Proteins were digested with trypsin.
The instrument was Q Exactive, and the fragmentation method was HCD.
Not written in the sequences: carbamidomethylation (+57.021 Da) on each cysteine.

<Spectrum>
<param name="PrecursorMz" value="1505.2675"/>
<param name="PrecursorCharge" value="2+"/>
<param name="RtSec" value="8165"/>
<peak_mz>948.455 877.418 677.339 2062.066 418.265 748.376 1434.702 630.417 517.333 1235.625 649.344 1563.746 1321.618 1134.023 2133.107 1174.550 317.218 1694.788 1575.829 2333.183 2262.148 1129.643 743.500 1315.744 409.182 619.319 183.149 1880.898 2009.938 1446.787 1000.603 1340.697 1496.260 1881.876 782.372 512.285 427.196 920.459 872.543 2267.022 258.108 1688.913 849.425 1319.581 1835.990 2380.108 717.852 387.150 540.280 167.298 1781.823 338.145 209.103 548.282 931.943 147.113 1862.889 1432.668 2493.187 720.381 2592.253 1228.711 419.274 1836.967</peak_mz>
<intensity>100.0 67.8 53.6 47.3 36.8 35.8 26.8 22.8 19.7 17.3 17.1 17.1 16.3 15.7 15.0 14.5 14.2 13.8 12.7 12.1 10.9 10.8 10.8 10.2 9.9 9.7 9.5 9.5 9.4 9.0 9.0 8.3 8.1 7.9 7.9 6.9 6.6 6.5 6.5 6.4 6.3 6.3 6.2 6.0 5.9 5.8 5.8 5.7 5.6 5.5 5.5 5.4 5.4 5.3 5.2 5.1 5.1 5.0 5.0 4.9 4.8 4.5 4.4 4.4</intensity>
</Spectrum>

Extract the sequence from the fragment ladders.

Precursor at m/z 1505.2675 and 2+, hence neutral mass 3008.520 Da.

y-ion series, C-terminus onward, starting at 19.018 (water plus a proton):
y1 147.113: +128.095 = K
y3 317.218: +170.105 = possibly A + V, or G + L/I (order not shown)
y4 418.265: +101.047 = T
y5 517.333: +99.068 = V
y6 630.417: +113.084 = L/I
y7 743.500: +113.083 = L/I
y8 872.543: +129.043 = E
y9 1000.603: +128.060 = Q
y10 1129.643: +129.040 = E
y11 1228.711: +99.068 = V
y12 1315.744: +87.033 = S
y13 1446.787: +131.043 = M
y14 1575.829: +129.042 = E
y15 1688.913: +113.084 = L/I
y16 1835.990: +147.077 = F
y18 2062.066: +226.076 = possibly E + P (order not shown)
y19 2133.107: +71.041 = A
y20 2262.148: +129.041 = E
y21 2333.183: +71.035 = A
From the last y ion up to MH+: 676.34 = a gap, not read here

b ions read from the N-terminal end; the starting point is a proton (1.007):
b(n) 427.196: +426.189 = a gap, not read here
b(n) 540.280: +113.084 = L/I
b(n) 677.339: +137.059 = H
b(n) 748.376: +71.037 = A
b(n) 877.418: +129.042 = E
b(n) 948.455: +71.037 = A
b(n) 1174.550: +226.095 = possibly E + P (order not shown)
b(n) 1321.618: +147.068 = F
b(n) 1434.702: +113.084 = L/I
b(n) 1563.746: +129.044 = E
b(n) 1694.788: +131.042 = M
b(n) 1781.823: +87.035 = S
b(n) 1880.898: +99.075 = V
b(n) 2009.938: +129.040 = E
b(n) 2267.022: +257.084 = possibly C(+57.02) + P, or E + Q (order not shown)
b(n) 2380.108: +113.086 = L/I
b(n) 2493.187: +113.079 = L/I
b(n) 2592.253: +99.066 = V

Result: (426.189 Da)LHAEA(226.095 Da)FLEMSVEQELLVT(170.105 Da)K, incomplete where a mass is shown. Leu and Ile weigh the same, so both are written L.

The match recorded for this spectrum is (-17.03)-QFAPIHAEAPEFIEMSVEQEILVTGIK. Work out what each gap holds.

The gap of 426.189 is (-17.03)-QFAP, calculated 426.190.
The gap of 226.095 is PE, calculated 226.095.
The gap of 170.105 is GI, calculated 170.106.
The whole peptide comes to 3008.521 Da, against 3008.520 measured.

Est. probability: 99%
Assigned peaks: {"147.113": "y1+ +K", "317.218": "y3+ +GI", "418.265": "y4+ +T", "517.333": "y5+ +V", "630.417": "y6+ +L", "743.500": "y7+ +I", "872.543": "y8+ +E", "1000.603": "y9+ +Q", "1129.643": "y10+ +E", "1228.711": "y11+ +V", "1315.744": "y12+ +S", "1446.787": "y13+ +M", "1575.829": "y14+ +E", "1688.913": "y15+ +I", "1835.990": "y16+ +F", "2062.066": "y18+ +PE", "2133.107": "y19+ +A", "2262.148": "y20+ +E", "2333.183": "y21+ +A", "1235.625": "y22++ +H", "1340.697": "y24++ +PI", "427.196": "b4+", "540.280": "b5+ +I", "677.339": "b6+ +H", "748.376": "b7+ +A", "877.418": "b8+ +E", "948.455": "b9+ +A", "1174.550": "b11+ +PE", "1321.618": "b12+ +F", "1434.702": "b13+ +I", "717.852": "b13++", "1563.746": "b14+ +E", "782.372": "b14++", "1694.788": "b15+ +M", "1781.823": "b16+ +S", "1880.898": "b17+ +V", "2009.938": "b18+ +E", "2267.022": "b20+ +QE", "1134.023": "b20++", "2380.108": "b21+ +I", "2493.187": "b22+ +L", "2592.253": "b23+ +V", "409.182": "b4-H2O+", "1862.889": "b17-H2O+", "931.943": "b17-H2O++", "512.285": "a5+", "649.344": "a6+", "720.381": "a7+", "849.425": "a8+", "920.459": "a9+", "1496.260": "prec-H2O++", "209.103": "int(HA)", "258.108": "int(EQ)", "338.145": "int(HAE)", "387.150": "int(EQE)", "548.282": "int(PIHAE)", "619.319": "int(PIHAEA)"}